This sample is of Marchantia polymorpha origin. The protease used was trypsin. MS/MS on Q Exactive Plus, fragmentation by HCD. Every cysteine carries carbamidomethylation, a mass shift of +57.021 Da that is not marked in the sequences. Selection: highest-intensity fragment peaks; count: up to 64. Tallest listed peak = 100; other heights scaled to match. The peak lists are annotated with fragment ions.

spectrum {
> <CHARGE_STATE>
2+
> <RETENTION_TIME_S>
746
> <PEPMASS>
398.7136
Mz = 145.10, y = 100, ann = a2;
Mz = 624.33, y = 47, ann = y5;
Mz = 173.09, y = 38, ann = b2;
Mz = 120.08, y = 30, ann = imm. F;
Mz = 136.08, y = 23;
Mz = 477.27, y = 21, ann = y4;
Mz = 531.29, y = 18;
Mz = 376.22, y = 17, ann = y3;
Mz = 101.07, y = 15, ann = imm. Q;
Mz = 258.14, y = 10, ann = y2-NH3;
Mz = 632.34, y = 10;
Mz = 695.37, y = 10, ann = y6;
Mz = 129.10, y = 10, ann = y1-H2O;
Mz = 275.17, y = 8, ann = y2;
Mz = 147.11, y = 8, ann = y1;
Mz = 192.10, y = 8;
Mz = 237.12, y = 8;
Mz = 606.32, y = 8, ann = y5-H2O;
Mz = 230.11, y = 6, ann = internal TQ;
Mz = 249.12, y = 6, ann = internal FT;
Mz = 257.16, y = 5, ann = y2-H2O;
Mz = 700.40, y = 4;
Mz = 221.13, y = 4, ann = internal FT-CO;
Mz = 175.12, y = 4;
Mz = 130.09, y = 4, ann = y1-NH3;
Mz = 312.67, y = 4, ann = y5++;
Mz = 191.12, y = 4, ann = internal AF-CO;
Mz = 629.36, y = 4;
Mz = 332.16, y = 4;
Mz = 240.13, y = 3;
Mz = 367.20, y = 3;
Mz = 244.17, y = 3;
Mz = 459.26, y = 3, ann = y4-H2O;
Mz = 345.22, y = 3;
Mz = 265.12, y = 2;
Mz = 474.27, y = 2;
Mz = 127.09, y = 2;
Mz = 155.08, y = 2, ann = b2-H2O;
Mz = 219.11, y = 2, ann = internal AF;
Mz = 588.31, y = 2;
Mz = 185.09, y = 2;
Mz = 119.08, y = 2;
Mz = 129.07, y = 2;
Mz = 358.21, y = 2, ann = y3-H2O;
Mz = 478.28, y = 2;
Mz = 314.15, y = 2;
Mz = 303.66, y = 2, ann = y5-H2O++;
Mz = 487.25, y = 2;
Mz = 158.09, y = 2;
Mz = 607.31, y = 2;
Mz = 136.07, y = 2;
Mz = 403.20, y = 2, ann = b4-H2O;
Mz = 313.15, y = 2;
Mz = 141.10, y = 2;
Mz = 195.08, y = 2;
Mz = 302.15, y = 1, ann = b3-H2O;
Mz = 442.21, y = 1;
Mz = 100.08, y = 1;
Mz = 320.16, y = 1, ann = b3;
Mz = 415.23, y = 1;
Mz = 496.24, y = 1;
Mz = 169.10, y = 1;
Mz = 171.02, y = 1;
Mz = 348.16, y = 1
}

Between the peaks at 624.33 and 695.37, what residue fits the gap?
A difference of 71.04 is observed; it matches alanine (A), residue mass 71.04.

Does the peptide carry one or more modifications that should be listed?
No modification to report.

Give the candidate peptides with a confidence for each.
TAFTTQK
Certainty: confident